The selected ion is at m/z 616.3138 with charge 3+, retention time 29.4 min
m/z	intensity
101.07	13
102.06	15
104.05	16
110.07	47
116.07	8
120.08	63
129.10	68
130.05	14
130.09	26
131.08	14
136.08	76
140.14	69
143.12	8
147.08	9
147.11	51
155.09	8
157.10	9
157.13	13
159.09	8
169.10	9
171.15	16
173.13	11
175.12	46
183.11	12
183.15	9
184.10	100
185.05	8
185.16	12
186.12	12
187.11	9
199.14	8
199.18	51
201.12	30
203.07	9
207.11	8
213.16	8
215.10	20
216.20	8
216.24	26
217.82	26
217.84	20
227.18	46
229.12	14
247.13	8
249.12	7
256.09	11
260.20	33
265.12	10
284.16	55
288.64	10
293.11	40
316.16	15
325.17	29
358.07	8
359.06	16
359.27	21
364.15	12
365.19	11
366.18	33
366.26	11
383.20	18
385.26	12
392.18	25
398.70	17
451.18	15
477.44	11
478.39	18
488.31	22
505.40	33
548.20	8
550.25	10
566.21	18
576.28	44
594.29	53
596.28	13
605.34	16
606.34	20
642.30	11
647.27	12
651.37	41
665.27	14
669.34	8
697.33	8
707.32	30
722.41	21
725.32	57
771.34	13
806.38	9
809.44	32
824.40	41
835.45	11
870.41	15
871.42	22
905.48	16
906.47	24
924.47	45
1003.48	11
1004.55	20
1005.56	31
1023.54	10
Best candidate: EVHK(succ)MVVDSAYEVIK
Est. probability: 0.99
PTMs: succinylation on K4; Formula: C82H131N19O27S; Calculated mass: 1845.9183 Da; Species: Mus musculus
Marked peaks: 102.06 -> a1 | 104.05 -> imm. M | 110.07 -> imm. H | 129.10 -> y1-H2O | 130.09 -> y1-NH3 | 136.08 -> imm. Y | 147.11 -> y1 | 201.12 -> a2 | 229.12 -> b2 | 260.20 -> y2 | 288.64 -> b4-H2O^2+ | 359.27 -> y3 | 364.15 -> AYE internal | 366.18 -> b3 | 392.18 -> YEV internal | 451.18 -> SAYE internal | 488.31 -> y4 | 576.28 -> b4-H2O | 594.29 -> b4 | 596.28 -> VHK(succ)M internal | 651.37 -> y5 | 697.33 -> a5 | 707.32 -> b5-H2O | 722.41 -> y6 | 725.32 -> b5 | 806.38 -> b6-H2O | 809.44 -> y7 | 824.40 -> b6 | 924.47 -> y8 | 1023.54 -> y9

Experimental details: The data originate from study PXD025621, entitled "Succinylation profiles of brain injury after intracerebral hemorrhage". Species: Mus musculus. Experimental condition: strain: C57BL/6; material: brain tissue; treatment: sham (saline injection); time: 3 days after surgery; extract: succinyllysine-enriched peptides. The protease here was trypsin. The mass spectrometer used was Q Exactive HF, with HCD as the fragmentation method.